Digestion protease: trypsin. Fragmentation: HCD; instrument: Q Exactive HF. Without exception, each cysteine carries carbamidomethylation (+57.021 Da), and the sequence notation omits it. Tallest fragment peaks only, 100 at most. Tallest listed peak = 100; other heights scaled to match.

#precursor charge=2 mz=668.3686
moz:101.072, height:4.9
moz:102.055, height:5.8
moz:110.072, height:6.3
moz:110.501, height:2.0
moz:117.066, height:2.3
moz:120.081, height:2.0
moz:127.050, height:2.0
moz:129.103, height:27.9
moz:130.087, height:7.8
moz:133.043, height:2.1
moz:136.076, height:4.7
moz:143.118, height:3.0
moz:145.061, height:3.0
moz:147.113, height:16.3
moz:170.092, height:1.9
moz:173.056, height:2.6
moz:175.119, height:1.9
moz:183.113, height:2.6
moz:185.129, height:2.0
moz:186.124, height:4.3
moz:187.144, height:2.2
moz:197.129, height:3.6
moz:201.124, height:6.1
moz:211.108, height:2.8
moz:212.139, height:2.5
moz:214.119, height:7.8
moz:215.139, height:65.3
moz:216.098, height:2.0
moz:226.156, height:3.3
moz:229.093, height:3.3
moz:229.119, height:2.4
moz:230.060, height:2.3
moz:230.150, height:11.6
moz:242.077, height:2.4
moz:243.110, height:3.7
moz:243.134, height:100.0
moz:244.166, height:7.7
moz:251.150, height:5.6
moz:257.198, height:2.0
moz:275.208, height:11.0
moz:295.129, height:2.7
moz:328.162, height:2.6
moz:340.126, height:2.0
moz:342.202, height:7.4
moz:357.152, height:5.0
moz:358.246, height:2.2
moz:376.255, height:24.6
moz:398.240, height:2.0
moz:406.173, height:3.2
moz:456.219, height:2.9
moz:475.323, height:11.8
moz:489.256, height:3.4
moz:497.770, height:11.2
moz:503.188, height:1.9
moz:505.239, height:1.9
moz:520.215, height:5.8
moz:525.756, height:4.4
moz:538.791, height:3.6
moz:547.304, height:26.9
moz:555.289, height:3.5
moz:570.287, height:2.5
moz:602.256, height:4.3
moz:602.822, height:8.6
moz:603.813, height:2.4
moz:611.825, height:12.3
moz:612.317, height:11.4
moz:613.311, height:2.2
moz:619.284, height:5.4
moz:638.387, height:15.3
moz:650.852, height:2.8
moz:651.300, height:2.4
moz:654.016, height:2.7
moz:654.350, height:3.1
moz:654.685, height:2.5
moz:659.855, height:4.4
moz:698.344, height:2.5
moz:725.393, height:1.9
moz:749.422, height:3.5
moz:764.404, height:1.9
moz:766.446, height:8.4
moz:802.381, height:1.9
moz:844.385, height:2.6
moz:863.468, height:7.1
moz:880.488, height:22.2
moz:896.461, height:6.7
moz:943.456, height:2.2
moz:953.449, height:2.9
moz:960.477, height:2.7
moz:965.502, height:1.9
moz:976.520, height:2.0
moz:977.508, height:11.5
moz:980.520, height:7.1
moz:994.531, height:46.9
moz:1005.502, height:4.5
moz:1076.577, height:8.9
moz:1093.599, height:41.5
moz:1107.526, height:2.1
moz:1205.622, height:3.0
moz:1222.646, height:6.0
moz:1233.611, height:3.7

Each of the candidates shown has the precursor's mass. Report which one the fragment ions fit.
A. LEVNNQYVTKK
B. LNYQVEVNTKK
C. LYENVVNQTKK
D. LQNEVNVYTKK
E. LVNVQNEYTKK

Answer: A, LEVNNQYVTKK. Matches among the b and y ions: 18 for A, 6 for B, 6 for C, 8 for D and 6 for E.

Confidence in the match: 99%
Ion assignments: 147.113 [y1+] | 275.208 [y2+] | 376.255 [y3+] | 475.323 [y4+] | 638.387 [y5+] | 766.446 [y6+] | 880.488 [y7+] | 994.531 [y8+] | 497.770 [y8++] | 1093.599 [y9+] | 547.304 [y9++] | 1222.646 [y10+] | 611.825 [y10++] | 243.134 [b2+] | 342.202 [b3+] | 570.287 [b5+] | 698.344 [b6+] | 960.477 [b8+] | 129.103 [y1-H2O+] | 130.087 [y1-NH3+] | 257.198 [y2-H2O+] | 358.246 [y3-H2O+] | 749.422 [y6-NH3+] | 863.468 [y7-NH3+] | 976.520 [y8-H2O+] | 977.508 [y8-NH3+] | 489.256 [y8-NH3++] | 1076.577 [y9-NH3+] | 538.791 [y9-NH3++] | 1205.622 [y10-NH3+] | 602.822 [y10-H2O++] | 844.385 [b7-NH3+] | 943.456 [b8-NH3+] | 215.139 [a2+] | 659.855 [prec-NH3++] | 183.113 [VT-H2O internal] | 186.124 [VN-CO internal] | 201.124 [VT internal] | 211.108 [EV-H2O internal] | 212.139 [TK-H2O internal] | 214.119 [VN internal] | 229.093 [NN internal] | 229.119 [EV internal] | 230.150 [TK internal] | 243.110 [NQ internal] | 328.162 [VNN internal] | 357.152 [NNQ internal] | 406.173 [NQY internal] | 456.219 [VNNQ internal] | 505.239 [NQYV internal] | 520.215 [NNQY internal] | 101.072 [immonium Q] | 102.055 [immonium E] | 136.076 [immonium Y]